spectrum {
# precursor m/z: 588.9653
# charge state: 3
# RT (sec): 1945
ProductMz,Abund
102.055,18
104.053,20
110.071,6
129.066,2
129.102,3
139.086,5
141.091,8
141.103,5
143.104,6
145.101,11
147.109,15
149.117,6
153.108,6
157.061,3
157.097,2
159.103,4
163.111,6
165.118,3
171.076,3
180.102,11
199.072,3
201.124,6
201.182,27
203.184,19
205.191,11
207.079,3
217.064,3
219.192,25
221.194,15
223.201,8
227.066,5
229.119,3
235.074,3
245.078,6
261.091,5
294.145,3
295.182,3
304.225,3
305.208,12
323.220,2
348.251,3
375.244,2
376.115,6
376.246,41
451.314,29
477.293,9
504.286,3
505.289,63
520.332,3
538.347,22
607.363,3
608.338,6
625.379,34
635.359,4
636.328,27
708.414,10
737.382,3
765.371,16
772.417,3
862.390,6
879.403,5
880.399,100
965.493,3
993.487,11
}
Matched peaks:
451.314 → y1
538.347 → y2
625.379 → y3
772.417 → y4
376.246 → b1
505.289 → b2
636.328 → b3
765.371 → b4
880.399 → b5
993.487 → b6
520.332 → y2-H2O
607.363 → y3-H2O
708.414 → y4-CH4SO
862.390 → b5-H2O
348.251 → a1
477.293 → a2
608.338 → a3
201.124 → DL-CO internal
207.079 → M[Oxidation]S-CO internal
217.064 → M[Oxidation]S-H2O internal
229.119 → DL internal
235.074 → M[Oxidation]S internal
261.091 → EM internal
376.115 → MED internal
102.055 → immonium E
104.053 → immonium M
305.208 → tag ion
Proposed sequence: [iTRAQ8plex]-AEMEDLM[Oxidation]SSK[iTRAQ8plex] - 99%
Calculated monoisotopic mass: 1763.8895 Da
Mass error: -8.7 ppm
Matched intensity: 65%
Bond coverage: 9 of 9
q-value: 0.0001
Measured neutral mass: 1763.874 Da

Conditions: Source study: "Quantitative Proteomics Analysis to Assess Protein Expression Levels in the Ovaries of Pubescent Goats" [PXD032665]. Species: Capra hircus. Experimental condition: strain: Anhui white goat; material: ovary; itraq mix: prepubertal and pubertal ovaries. The digest was prepared with trypsin. Spectrometer: Q Exactive HF.